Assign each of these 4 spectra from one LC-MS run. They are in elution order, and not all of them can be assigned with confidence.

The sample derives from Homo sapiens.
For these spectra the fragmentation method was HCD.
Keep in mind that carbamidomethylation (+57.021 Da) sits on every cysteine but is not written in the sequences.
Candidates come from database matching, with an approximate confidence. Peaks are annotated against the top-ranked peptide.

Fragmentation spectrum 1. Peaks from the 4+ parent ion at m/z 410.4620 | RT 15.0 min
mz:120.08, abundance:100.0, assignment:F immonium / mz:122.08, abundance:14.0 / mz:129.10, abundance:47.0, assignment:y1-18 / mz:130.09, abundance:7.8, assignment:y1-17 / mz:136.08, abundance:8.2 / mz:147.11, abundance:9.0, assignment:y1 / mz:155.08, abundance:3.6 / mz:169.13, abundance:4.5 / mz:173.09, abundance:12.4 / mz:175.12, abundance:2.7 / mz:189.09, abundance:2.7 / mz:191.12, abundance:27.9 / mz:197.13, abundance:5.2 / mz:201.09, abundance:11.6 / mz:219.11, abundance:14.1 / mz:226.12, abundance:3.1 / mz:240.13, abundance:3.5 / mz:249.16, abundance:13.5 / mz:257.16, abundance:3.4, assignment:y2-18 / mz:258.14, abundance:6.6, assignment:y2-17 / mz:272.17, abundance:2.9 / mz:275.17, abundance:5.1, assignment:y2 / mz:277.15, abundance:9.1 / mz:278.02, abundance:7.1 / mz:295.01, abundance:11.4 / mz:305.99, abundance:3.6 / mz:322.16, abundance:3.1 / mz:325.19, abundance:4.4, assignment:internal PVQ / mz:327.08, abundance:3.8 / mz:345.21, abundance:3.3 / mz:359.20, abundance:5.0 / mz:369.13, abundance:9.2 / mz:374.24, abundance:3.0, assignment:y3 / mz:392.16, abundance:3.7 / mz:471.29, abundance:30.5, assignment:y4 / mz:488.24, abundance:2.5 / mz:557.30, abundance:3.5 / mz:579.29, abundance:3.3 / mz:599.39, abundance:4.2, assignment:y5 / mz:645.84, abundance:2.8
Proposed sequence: [Acetyl]-MDLFRSTM[Oxidation]KPVQK
Confidence in the match: 0.65
Other candidates: [Acetyl]-M[Oxidation]DLFRSTMKPVQK (0.25)
From protein: Endoplasmic reticulum chaperone BiP (HSPA5, P11021)
Protein positions: 332-344
Measured neutral mass: 1637.819 Da

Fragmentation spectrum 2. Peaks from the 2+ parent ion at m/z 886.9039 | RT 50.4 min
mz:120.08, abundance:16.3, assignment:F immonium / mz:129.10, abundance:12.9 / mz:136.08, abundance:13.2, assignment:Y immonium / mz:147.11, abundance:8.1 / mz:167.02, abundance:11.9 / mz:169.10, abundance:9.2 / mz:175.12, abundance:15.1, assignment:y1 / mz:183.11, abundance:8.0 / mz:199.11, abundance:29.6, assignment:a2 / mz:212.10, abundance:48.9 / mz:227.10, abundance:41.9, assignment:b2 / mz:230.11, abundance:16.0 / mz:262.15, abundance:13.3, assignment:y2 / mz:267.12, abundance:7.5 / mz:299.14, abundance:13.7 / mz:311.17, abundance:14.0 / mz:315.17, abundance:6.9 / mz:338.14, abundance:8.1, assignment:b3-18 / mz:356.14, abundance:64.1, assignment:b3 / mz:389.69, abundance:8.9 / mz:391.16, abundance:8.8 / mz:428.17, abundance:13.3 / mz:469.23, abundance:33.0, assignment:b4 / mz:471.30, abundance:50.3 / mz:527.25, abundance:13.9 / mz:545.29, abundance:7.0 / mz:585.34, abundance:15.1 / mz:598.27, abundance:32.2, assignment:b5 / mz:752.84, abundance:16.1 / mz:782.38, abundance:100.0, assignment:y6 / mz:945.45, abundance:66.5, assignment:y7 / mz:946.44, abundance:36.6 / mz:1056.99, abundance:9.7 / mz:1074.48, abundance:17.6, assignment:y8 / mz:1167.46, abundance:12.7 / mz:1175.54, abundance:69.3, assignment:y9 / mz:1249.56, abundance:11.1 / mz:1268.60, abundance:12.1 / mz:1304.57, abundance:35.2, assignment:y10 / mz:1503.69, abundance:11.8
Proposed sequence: PEELETEYPFFESR
Confidence in the match: 0.99
Elemental formula: C81H113N17O28
Calculated monoisotopic mass: 1771.7941 Da
From protein: Insulin-like growth factor 1 receptor (IGF1R, P08069)
Protein positions: 768-781
Measured neutral mass: 1771.793 Da

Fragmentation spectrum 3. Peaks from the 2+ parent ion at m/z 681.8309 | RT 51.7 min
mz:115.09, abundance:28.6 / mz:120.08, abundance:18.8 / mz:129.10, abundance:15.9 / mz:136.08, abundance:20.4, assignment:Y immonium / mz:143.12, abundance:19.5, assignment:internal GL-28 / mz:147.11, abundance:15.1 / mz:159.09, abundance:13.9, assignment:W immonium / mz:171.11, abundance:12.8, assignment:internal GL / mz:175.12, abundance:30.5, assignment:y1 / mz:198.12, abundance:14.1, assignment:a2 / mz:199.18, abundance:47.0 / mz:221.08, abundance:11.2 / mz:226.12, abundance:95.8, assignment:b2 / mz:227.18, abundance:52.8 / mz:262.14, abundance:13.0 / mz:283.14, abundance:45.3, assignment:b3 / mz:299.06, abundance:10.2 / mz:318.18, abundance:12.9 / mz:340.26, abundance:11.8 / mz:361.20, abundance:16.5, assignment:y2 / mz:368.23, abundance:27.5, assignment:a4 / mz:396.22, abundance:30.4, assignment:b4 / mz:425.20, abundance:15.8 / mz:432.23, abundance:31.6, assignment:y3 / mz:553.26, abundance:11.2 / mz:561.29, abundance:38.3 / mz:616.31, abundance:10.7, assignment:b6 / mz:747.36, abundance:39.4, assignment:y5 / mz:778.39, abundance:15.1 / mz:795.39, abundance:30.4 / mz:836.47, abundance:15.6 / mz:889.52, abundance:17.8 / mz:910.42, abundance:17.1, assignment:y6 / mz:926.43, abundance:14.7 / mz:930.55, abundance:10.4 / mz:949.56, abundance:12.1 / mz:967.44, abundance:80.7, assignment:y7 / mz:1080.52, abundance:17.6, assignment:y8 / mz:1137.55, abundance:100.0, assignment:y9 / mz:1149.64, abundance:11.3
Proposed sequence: PQGLGYWEAWR
Confidence in the match: 0.99
Elemental formula: C65H87N17O16
Calculated monoisotopic mass: 1361.6517 Da
From protein: Sperm acrosome membrane-associated protein 3 (SPACA3, Q8IXA5)
Protein positions: 188-198
Measured neutral mass: 1361.647 Da

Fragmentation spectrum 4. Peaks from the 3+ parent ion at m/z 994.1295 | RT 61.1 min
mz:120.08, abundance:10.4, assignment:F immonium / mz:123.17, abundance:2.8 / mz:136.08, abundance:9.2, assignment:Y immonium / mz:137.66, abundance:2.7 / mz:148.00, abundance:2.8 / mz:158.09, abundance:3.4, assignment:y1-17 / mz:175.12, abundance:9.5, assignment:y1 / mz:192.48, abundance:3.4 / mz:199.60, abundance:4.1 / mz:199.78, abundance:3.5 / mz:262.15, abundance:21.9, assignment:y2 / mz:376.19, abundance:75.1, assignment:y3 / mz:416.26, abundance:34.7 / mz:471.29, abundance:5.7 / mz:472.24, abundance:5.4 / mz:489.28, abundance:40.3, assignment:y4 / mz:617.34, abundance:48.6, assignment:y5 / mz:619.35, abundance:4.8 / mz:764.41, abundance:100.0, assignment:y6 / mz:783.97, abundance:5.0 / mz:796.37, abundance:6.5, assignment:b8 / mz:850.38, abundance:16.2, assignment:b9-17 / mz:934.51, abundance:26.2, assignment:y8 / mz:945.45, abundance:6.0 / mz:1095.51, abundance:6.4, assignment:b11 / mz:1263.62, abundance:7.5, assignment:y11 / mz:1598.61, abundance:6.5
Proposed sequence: FTSGFNAAALDYEADGSTNNGIFQINSR
Confidence in the match: 0.90
Elemental formula: C129H190N36O46
Calculated monoisotopic mass: 2979.3635 Da
From protein: Sperm acrosome membrane-associated protein 3 (SPACA3, Q8IXA5)
Protein positions: 121-148
Measured neutral mass: 2979.367 Da